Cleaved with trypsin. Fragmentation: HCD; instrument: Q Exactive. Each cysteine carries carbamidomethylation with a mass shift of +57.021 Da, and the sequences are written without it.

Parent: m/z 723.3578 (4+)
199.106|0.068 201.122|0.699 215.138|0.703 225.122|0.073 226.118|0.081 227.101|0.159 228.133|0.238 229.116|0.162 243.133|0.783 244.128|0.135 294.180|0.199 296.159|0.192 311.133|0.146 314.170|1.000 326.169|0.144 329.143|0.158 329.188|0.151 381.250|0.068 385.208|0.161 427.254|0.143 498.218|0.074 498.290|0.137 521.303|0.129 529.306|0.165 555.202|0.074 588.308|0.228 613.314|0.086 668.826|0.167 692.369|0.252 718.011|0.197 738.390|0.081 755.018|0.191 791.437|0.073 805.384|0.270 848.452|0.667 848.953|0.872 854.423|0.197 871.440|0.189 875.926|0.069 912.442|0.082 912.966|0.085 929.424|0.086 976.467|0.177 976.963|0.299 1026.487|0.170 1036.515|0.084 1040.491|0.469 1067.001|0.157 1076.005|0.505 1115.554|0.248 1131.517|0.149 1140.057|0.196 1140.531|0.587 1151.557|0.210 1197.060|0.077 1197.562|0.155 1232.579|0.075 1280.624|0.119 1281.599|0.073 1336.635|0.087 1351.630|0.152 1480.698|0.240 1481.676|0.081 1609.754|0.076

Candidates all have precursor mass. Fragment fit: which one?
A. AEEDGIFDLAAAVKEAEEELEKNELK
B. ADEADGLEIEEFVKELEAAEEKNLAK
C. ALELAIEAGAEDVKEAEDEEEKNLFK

Answer: C, ALELAIEAGAEDVKEAEDEEEKNLFK. Matched b and y ions: 1 for A, 1 for B and 17 for C.

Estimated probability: 0.99
Fragment ions: 314.170 is b3+, 1140.531 is y20++, 1076.005 is y19++, 1040.491 is y18++, 976.963 is y16++ 13C, 1480.698 is y12+, 1151.557 is y9+, 294.180 is y2+, 854.423 is y14++, 296.159 is b3-H2O+, 976.467 is y16++, 385.208 is internal-AIEA, 329.143 is internal-EAGA, 1067.001 is y19-H2O++, 1197.562 is y21++ 13C, 1351.630 is y11+, 1131.517 is y20-H2O++, 427.254 is b4+, 498.290 is b5+, 521.303 is y4+, 1280.624 is y10+, 1036.515 is y8+, 1197.060 is y21++, 1232.579 is y22++